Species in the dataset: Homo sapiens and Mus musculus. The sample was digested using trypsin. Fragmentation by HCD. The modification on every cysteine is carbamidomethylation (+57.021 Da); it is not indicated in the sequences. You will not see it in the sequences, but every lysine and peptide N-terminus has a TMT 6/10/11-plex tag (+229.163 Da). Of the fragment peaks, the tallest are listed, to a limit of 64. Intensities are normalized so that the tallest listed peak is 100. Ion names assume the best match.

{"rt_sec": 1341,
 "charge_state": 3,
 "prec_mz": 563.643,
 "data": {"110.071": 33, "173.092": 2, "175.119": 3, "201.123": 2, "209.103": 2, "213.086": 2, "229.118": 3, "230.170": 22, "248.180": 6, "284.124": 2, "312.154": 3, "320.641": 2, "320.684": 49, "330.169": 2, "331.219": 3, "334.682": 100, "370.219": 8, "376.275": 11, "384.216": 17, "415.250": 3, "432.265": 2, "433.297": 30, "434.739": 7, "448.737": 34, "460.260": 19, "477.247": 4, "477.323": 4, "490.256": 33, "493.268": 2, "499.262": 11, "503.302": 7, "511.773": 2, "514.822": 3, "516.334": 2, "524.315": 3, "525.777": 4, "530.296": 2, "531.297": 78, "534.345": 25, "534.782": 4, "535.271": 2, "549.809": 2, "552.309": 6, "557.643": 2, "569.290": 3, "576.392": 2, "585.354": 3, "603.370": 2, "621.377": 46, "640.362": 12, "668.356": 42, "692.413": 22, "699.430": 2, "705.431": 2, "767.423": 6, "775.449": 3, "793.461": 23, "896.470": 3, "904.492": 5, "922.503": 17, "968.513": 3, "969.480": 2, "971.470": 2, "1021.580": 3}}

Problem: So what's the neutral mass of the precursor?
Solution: 1687.907 Da [(m/z − 1.00728) × 3].

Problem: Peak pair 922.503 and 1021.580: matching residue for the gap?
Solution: For a gap of 99.077, the match is valine (V), with residue mass 99.068.

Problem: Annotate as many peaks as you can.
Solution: 376.28: y1 +K, 433.30: y2 +G, 534.35: y3 +T, 621.38: y4 +S, 692.41: y5 +A, 793.46: y6 +T, 922.50: y7 +E, 1021.58: y8 +V, 331.22: b1 +T, 460.26: b2 +E, 531.30: b3 +A, 668.36: b4 +H, 334.68: b4^2, 767.42: b5 +V, 384.22: b5^2, 896.47: b6 +E, 448.74: b6^2, 499.26: b7^2 +T, 534.78: b8^2 +A, 516.33: y3-18, 603.37: y4-18, 775.45: y6-18, 904.49: y7-18, 490.26: b7-18^2, 525.78: b8-18^2, 569.29: b9-18^2, 432.27: a2, 503.30: a3, 640.36: a4, 557.64: prec-18^3, 173.09: int(TA), 201.12: int(VE-28), 209.10: int(AH), 229.12: int(VE), 110.07: immonium H, 230.17: tag ion

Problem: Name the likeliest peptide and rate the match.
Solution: TEAHVETASTGK
Match confidence: firm

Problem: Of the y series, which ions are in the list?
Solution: y1, y2, y3, y4, y5, y6, y7 and y8.

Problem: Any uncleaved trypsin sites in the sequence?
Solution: No, none.